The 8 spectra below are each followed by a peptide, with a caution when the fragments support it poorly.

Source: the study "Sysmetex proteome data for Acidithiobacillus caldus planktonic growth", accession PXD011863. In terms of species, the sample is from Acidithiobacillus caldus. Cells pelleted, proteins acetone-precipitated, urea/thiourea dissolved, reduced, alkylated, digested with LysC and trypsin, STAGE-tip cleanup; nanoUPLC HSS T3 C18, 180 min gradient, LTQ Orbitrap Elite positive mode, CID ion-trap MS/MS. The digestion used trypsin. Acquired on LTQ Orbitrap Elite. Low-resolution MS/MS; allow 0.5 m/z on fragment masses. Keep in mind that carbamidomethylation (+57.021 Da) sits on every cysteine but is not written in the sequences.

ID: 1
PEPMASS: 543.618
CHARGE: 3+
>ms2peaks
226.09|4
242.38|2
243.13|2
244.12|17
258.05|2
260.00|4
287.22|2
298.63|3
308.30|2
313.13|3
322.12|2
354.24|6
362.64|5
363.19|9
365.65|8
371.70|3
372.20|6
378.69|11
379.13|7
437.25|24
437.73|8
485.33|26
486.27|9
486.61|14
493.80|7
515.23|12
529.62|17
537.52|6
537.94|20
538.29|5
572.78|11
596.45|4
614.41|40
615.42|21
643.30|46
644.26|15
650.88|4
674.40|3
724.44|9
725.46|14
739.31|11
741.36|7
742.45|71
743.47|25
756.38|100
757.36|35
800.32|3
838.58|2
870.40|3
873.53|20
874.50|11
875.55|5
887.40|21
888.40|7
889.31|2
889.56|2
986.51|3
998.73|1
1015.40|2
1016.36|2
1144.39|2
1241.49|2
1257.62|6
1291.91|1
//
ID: [Carbamyl]-ERGEQLMQELKPK (prob. 85%)
Bond coverage: 10 of 12; Protein: Uncharacterized protein (BAE27_15790, A0A1E7YXA0); Organism: Acidithiobacillus caldus
What each peak is:
| m/z | ion |
|---|---|
| 244.12 | y2+ |
| 485.33 | y4+ |
| 614.41 | y5+ |
| 742.45 | y6+ |
| 371.70 | y6++ |
| 873.53 | y7+ |
| 437.25 | y7++ |
| 986.51 | y8+ |
| 493.80 | y8++ |
| 650.88 | y11++ |
| 486.61 | y12+++ |
| 515.23 | b4+ |
| 258.05 | b4++ |
| 643.30 | b5+ |
| 322.12 | b5++ |
| 756.38 | b6+ |
| 378.69 | b6++ |
| 887.40 | b7+ |
| 1015.40 | b8+ |
| 1144.39 | b9+ |
| 572.78 | b9++ |
| 1257.62 | b10+ |
| 226.09 | y2-H2O+ |
| 354.24 | y3-H2O+ |
| 596.45 | y5-H2O+ |
| 724.44 | y6-H2O+ |
| 725.46 | y6-NH3+ |
| 739.31 | b6-NH3+ |
| 870.40 | b7-NH3+ |
| 363.19 | y6-NH3++ or y6-H2O++ |
| 537.94 | prec-H2O+++ |
| 486.27 | y4+ isotope |
| 615.42 | y5+ isotope |
| 644.26 | b5+ isotope |
| 743.47 | y6+ isotope |
| 757.36 | b6+ isotope |
| 874.50 | y7+ isotope |
| 888.40 | b7+ isotope |

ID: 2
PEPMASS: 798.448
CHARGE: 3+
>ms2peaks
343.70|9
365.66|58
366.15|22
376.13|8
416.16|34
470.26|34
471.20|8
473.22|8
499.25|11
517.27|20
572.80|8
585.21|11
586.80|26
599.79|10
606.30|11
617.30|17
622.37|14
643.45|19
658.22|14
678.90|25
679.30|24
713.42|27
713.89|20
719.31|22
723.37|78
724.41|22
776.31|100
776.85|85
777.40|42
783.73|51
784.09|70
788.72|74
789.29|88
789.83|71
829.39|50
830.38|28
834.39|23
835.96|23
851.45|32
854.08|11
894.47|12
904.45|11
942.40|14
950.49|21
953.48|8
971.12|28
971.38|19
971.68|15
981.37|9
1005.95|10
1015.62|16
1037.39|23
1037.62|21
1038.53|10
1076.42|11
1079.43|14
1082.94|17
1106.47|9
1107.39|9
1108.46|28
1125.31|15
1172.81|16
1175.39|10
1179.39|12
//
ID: [Carbamyl]-ALHLKEPVGALIASVQPHEAAAK (prob. 35%)
What each peak is:
| m/z | ion |
|---|---|
| 723.37 | y7+ |
| 851.45 | y8+ |
| 950.49 | y9+ |
| 1037.39 | y10+ |
| 1108.46 | y11+ |
| 894.47 | y18++ |
| 606.30 | b5+ |
| 1172.81 | b11+ |
| 586.80 | b11++ |
| 643.45 | b12++ |
| 835.96 | b16++ |
| 834.39 | y8-NH3+ |
| 678.90 | b13++ or b19+++ |
| 724.41 | y7+ isotope |

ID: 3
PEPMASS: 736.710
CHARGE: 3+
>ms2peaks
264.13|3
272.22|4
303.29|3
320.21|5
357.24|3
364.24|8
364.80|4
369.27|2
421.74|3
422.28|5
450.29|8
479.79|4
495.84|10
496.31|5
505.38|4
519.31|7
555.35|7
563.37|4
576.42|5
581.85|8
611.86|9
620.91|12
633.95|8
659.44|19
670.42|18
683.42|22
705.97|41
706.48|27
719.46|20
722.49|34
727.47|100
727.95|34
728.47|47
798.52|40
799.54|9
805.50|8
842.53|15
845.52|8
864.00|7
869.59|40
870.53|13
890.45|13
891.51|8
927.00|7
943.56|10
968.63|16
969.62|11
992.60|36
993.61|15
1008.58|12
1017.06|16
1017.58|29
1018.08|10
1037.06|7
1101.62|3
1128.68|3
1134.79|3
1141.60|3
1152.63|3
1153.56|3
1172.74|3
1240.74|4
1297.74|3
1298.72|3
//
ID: IRDEADN[Deamidated]GAPTVVAAPDSPLAK (prob. 70%)
What each peak is:
| m/z | ion |
|---|---|
| 727.47 | y7+ |
| 364.24 | y7++ |
| 798.52 | y8+ |
| 869.59 | y9+ |
| 968.63 | y10+ |
| 943.56 | b9+ |
| 1141.60 | b11+ |
| 1240.74 | b12+ |
| 620.91 | b12++ |
| 670.42 | b13++ |
| 705.97 | b14++ |
| 496.31 | b4-H2O+ |
| 683.42 | b6-NH3+ |
| 611.86 | b12-H2O++ |
| 357.24 | a3+ |
| 799.54 | y8+ isotope |
| 870.53 | y9+ isotope |
| 969.62 | y10+ isotope |

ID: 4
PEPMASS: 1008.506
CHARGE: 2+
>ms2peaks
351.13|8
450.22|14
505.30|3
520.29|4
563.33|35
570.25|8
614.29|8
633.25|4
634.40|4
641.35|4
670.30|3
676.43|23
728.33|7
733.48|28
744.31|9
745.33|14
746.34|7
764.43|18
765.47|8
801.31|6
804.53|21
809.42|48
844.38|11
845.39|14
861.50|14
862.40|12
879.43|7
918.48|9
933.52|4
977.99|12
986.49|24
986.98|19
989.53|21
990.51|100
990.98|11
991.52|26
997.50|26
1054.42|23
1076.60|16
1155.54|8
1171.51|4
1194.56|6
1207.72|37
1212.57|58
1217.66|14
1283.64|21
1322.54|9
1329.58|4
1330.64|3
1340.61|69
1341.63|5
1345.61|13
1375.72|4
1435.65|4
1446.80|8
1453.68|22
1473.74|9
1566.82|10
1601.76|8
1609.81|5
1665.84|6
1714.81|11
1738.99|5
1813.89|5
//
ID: [Carbamyl]-AHVVILGAGTGGMPAAYEMK (prob. 85%)
Bond coverage: 15 of 19
What each peak is:
| m/z | ion |
|---|---|
| 570.25 | y4+ |
| 641.35 | y5+ |
| 809.42 | y7+ |
| 997.50 | y9+ |
| 1054.42 | y10+ |
| 1155.54 | y11+ |
| 1212.57 | y12+ |
| 1283.64 | y13+ |
| 1340.61 | y14+ |
| 1453.68 | y15+ |
| 1566.82 | y16+ |
| 1665.84 | y17+ |
| 351.13 | b3+ |
| 450.22 | b4+ |
| 563.33 | b5+ |
| 676.43 | b6+ |
| 733.48 | b7+ |
| 804.53 | b8+ |
| 861.50 | b9+ |
| 1076.60 | b12+ |
| 1207.72 | b13+ |
| 1375.72 | b15+ |
| 1446.80 | b16+ |
| 1609.81 | b17+ |
| 1738.99 | b18+ |
| 1194.56 | y12-H2O+ |
| 1322.54 | y14-H2O+ |
| 1435.65 | y15-H2O+ |
| 1341.63 | y14+ isotope |

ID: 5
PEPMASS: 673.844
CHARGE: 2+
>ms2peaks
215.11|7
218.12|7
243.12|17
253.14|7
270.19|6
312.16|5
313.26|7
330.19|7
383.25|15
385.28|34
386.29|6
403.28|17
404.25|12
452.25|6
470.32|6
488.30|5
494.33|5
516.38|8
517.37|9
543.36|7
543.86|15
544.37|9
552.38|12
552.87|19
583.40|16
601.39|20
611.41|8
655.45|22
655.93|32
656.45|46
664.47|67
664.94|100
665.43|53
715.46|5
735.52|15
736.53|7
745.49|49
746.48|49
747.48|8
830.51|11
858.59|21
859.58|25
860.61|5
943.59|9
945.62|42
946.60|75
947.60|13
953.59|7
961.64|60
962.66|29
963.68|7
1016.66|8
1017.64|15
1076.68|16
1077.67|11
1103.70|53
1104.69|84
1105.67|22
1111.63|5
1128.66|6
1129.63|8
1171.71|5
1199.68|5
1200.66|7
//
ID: LESASLNDLGQ[Deamidated]AK (prob. 95%)
Bond coverage: 10 of 12; Protein: Chaperonin GroEL (groEL, A0A1E7YW66); Organism: Acidithiobacillus caldus
What each peak is:
| m/z | ion |
|---|---|
| 218.12 | y2+ |
| 517.37 | y5+ |
| 746.48 | y7+ |
| 859.58 | y8+ |
| 946.60 | y9+ |
| 1017.64 | y10+ |
| 1104.69 | y11+ |
| 552.87 | y11++ |
| 243.12 | b2+ |
| 488.30 | b5+ |
| 601.39 | b6+ |
| 715.46 | b7+ |
| 830.51 | b8+ |
| 943.59 | b9+ |
| 1129.63 | b11+ |
| 1200.66 | b12+ |
| 543.86 | y11-H2O++ |
| 312.16 | b3-H2O+ |
| 313.26 | b3-NH3+ |
| 383.25 | b4-H2O+ |
| 470.32 | b5-H2O+ |
| 583.40 | b6-H2O+ |
| 1111.63 | b11-H2O+ |
| 215.11 | a2+ |
| 664.94 | prec-H2O++ |
| 747.48 | y7+ isotope |
| 860.61 | y8+ isotope |
| 947.60 | y9+ isotope |
| 1105.67 | y11+ isotope |

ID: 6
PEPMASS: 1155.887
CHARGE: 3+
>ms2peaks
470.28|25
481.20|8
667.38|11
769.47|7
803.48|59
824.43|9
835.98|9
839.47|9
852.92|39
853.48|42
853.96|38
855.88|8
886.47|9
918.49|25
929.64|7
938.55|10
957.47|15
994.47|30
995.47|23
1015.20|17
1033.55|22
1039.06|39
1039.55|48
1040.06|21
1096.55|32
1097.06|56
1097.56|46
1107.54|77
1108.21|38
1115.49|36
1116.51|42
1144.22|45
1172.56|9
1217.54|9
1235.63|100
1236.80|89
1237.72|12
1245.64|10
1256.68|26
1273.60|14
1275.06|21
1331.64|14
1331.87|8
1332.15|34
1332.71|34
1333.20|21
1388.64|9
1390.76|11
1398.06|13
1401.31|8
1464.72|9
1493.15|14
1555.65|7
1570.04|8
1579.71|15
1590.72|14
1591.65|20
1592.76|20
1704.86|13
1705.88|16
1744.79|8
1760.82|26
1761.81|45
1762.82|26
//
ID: SEYTVREELKPSGLDGISDDQINDHWGLYK as its M+1 isotope (prob. 15%); else SEYTVREELKPSGLDGISDDQIN[Deamidated]DHWGLYK (prob. 15%); else SEYTVREELKPSGLDGISDDQ[Deamidated]INDHWGLYK (prob. 5%)
What each peak is, taking the likeliest candidate:
| m/z | ion |
|---|---|
| 803.48 | y6+ |
| 918.49 | y7+ |
| 1273.60 | y10+ |
| 1388.64 | y11+ |
| 1590.72 | y13+ |
| 1760.82 | y15+ |
| 938.55 | y16++ |
| 1115.49 | y20++ |
| 824.43 | y22+++ |
| 481.20 | b4+ |
| 994.47 | b8+ |
| 1107.54 | b9+ |
| 1235.63 | b10+ |
| 1332.71 | b11+ |
| 1704.86 | b15+ |
| 852.92 | b15++ |
| 1761.81 | b16+ |
| 1039.06 | b19++ |
| 1096.55 | b20++ |
| 1331.64 | b24++ |
| 1256.68 | y10-NH3+ |
| 1744.79 | b16-NH3+ |
| 1217.54 | b10-H2O+ or b22++ |
| 1493.15 | b26++ or y26++ |
| 995.47 | b8+ isotope |
| 1236.80 | b10+ isotope |
| 1705.88 | b15+ isotope |
| 1762.82 | b16+ isotope |

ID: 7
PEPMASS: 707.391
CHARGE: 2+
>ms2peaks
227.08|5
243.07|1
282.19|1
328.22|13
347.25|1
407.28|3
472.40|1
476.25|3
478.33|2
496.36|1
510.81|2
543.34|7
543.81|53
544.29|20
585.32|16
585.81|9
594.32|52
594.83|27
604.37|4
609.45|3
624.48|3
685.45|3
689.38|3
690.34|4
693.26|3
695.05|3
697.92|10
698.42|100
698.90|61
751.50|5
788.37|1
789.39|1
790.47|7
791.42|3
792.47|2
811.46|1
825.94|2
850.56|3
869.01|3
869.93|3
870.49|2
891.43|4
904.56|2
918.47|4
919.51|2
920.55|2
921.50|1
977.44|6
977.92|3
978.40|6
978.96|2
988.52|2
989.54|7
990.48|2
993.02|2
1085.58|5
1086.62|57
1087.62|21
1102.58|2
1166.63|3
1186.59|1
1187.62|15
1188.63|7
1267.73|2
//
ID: LLTPAQWQQ[Deamidated]VTK (prob. 95%)
Bond coverage: 10 of 11
What each peak is:
| m/z | ion |
|---|---|
| 347.25 | y3+ |
| 476.25 | y4+ |
| 604.37 | y5+ |
| 790.47 | y6+ |
| 918.47 | y7+ |
| 989.54 | y8+ |
| 1086.62 | y9+ |
| 543.81 | y9++ |
| 1187.62 | y10+ |
| 594.32 | y10++ |
| 227.08 | b2+ |
| 328.22 | b3+ |
| 496.36 | b5+ |
| 624.48 | b6+ |
| 1166.63 | b10+ |
| 1267.73 | b11+ |
| 585.32 | y10-H2O++ |
| 407.28 | b4-H2O+ |
| 478.33 | b5-H2O+ |
| 698.42 | prec-H2O++ |
| 791.42 | y6+ isotope |
| 919.51 | y7+ isotope |
| 990.48 | y8+ isotope |
| 1087.62 | y9+ isotope |
| 1188.63 | y10+ isotope |

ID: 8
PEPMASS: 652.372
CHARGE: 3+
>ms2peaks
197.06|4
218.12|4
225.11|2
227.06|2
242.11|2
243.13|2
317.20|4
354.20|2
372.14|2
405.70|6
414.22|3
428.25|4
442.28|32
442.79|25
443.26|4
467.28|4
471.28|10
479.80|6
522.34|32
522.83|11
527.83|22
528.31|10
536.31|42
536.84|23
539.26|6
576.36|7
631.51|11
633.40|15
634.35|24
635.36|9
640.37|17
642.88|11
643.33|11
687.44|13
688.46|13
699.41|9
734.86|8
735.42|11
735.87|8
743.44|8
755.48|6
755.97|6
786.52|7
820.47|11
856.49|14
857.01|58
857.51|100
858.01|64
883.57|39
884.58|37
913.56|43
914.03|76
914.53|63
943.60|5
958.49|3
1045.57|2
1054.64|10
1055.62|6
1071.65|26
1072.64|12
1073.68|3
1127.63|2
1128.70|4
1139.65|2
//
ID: KISNIRDMLPVLEQ[Deamidated]VAK (prob. 65%); else KISNIRDMLPVLEQVAK as its M+1 isotope (prob. 30%)
Protein: Chaperonin GroEL (groEL, A0A1E7YW66); Organism: Acidithiobacillus caldus
What each peak is, taking the likeliest candidate:
| m/z | ion |
|---|---|
| 218.12 | y2+ |
| 317.20 | y3+ |
| 688.46 | y6+ |
| 442.79 | y8++ |
| 1128.70 | y10+ |
| 857.51 | y15++ |
| 914.03 | y16++ |
| 242.11 | b2+ |
| 414.22 | b7++ |
| 958.49 | b8+ |
| 479.80 | b8++ |
| 1071.65 | b9+ |
| 536.31 | b9++ |
| 634.35 | b11++ |
| 755.48 | b13++ |
| 428.25 | y4-H2O+ |
| 1054.64 | b9-NH3+ |
| 1055.62 | b9-NH3+ isotope |
| 1072.64 | b9+ isotope |